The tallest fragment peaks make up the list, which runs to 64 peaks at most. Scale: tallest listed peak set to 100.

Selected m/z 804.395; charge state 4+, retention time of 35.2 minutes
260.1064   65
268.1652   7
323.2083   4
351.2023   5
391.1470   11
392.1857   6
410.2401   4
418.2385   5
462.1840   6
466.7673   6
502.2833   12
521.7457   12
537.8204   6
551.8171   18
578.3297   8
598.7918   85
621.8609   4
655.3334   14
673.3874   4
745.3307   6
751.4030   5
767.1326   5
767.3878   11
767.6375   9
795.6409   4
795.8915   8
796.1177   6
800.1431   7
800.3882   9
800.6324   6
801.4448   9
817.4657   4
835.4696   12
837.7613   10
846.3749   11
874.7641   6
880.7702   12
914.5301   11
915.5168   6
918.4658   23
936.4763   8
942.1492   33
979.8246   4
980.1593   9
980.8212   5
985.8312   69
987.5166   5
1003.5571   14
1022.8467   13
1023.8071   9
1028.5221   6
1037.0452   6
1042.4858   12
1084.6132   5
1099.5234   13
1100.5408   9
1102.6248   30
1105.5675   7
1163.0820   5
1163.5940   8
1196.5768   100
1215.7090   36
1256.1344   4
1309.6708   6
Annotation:
b2+ 260.1064
b3+ 391.1470
b4+ 462.1840
y11++ 621.8609
y6+ 673.3874
precursor-NH3++++ 800.1431
precursor-NH3++++ iso1 800.3882
precursor-NH3++++ iso2 800.6324
y7+ 801.4448
y23+++ 837.7613
y24+++ 880.7702
y8+ 914.5301
y25+++ 918.4658
y26+++ 942.1492
y27+++ 985.8312
y19++ 1037.0452
y20++ 1105.5675
y21++ 1163.0820
y21++ iso1 1163.5940
y23++ 1256.1344
Interpretation: MQMALESVDHTAASIEEEAEKIQANELVK
Match probability: 90%
Mods: none
Molecular formula: C135H224N36O50S2
Explained intensity: 35%
Backbone bonds with an ion: 12 of 28
Source protein: PspA/IM30 family protein (MXAN_5703, Q1D0I2)
Location: 184-212
Species: Myxococcus xanthus
Measured neutral mass: 3213.551 Da
Order not shown by the fragments: M1-Q2, S7-V8, T11-E18, A19-K21, A24-K29
Another precursor seems to contribute: EKPAPVAAAPAVLPGPVTYFMER [z=3] - y5+ 745.3307, b9+ 835.4696, b11+ 1003.5571, y9+ 1099.5234, b12+ 1102.6248, y10+ 1196.5768, b13+ 1215.7090

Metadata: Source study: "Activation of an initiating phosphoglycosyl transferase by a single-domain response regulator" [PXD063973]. The sample was obtained from Myxococcus xanthus DK 1622. Enzyme: trypsin. The spectra come from Orbitrap Exploris 480, and fragmentation was by HCD.